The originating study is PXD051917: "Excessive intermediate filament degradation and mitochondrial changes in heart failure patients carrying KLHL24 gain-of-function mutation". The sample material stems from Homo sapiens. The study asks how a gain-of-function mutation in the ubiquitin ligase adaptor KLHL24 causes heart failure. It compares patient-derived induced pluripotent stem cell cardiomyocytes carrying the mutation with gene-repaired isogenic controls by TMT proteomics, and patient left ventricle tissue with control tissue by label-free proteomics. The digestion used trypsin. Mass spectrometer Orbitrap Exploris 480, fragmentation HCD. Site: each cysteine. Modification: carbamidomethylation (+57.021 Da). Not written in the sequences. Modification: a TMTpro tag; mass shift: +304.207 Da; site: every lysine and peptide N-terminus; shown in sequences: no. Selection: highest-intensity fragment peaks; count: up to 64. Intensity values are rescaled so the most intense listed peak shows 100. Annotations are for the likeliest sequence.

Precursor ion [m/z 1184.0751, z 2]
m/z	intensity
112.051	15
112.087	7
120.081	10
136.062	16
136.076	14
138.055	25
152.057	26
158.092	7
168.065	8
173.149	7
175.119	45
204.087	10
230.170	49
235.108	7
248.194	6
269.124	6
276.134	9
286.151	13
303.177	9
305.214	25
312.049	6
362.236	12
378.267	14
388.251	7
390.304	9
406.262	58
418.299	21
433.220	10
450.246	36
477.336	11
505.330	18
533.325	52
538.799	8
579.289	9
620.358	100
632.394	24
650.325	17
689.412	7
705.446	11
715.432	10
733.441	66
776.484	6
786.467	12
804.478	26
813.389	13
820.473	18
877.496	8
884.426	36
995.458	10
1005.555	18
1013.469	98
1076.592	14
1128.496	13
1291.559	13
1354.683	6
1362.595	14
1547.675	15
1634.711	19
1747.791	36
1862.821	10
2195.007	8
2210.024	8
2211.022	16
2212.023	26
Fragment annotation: 175.119 = y1 +R; 303.177 = y2 +Q; 450.246 = y3 +F; 579.289 = y4 +E; 650.325 = y5 +A; 813.389 = y6 +Y; 884.426 = y7 +A; 1013.469 = y8 +E; 1128.496 = y9 +D; 1291.559 = y10 +Y; 1362.595 = y11 +A; 1547.675 = y13 +GQ; 1634.711 = y14 +S; 1747.791 = y15 +L; 1862.821 = y16 +D; 406.262 = b1 +T; 505.330 = b2 +V; 620.358 = b3 +D; 733.441 = b4 +L; 820.473 = b5 +S; 877.496 = b6 +G; 1005.555 = b7 +Q; 1076.592 = b8 +A; 1354.683 = b10 +YD; 158.092 = y1-NH3; 286.151 = y2-NH3; 433.220 = y3-NH3; 995.458 = y8-H2O; 715.432 = b4-H2O; 378.267 = a1; 477.336 = a2; 705.446 = a4; 235.108 = int. AY; 276.134 = int. FQ; 112.087 = immonium R-NH3; 120.081 = immonium F; 136.076 = immonium Y; 305.214 = intact tag
Suggested sequence: TVDLSGQAYDEAYAEFQR
Est. probability: 99%
PTMs: only the fixed ones | Calculated monoisotopic mass: 2366.1351 Da | Explained intensity: 67% | Bond coverage: 17 of 17 | Species: Homo sapiens | Measured neutral mass: 2366.136 Da | Order not shown by the fragments: none